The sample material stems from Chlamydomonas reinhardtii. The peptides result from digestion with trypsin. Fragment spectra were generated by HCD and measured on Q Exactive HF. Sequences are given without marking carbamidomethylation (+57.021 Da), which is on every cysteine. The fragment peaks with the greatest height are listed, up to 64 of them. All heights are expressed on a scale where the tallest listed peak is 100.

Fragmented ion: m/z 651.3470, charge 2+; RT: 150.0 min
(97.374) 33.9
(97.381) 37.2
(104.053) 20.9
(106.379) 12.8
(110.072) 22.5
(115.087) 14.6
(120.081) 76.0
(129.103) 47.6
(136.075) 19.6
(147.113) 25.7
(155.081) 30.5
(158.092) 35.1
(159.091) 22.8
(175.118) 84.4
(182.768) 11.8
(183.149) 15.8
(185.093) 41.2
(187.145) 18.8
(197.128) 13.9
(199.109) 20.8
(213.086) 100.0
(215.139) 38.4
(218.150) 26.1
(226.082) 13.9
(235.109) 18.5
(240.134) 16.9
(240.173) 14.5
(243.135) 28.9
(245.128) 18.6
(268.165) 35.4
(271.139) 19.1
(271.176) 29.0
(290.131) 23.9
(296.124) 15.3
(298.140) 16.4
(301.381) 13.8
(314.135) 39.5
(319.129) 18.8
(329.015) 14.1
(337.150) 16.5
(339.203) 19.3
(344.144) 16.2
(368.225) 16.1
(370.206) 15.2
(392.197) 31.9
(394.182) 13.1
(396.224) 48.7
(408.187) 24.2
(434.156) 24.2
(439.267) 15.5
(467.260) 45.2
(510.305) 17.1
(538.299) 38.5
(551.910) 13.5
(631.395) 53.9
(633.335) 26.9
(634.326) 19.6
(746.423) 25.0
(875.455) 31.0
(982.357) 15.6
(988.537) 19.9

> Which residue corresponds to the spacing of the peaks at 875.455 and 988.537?
It works out to 113.082, which fits leucine or isoleucine (L/I) (residue mass 113.084).

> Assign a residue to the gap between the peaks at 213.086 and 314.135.
Between the peaks lies a gap of 101.049, matching threonine (T), for which the residue mass is 101.048.

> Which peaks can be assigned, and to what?
| m/z | ion |
|---|---|
| 175.118 | y(1) +R |
| 631.395 | y(5) |
| 746.423 | y(6) +D |
| 875.455 | y(7) +E |
| 988.537 | y(8) +L |
| 213.086 | b(2) +PD |
| 314.135 | b(3) +T |
| 158.092 | y(1)-NH3 |
| 271.176 | y(2)-NH3 |
| 296.124 | b(3)-H2O |
| 185.093 | a(2) |
| 344.144 | int. EDV |
| 104.053 | Imm-M |

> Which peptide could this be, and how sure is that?
PDTLEDVLMLR - confident

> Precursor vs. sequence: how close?
The m/z calculates to 651.3421, so the error is +7.5 ppm.

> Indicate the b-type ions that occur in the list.
b2 and b3.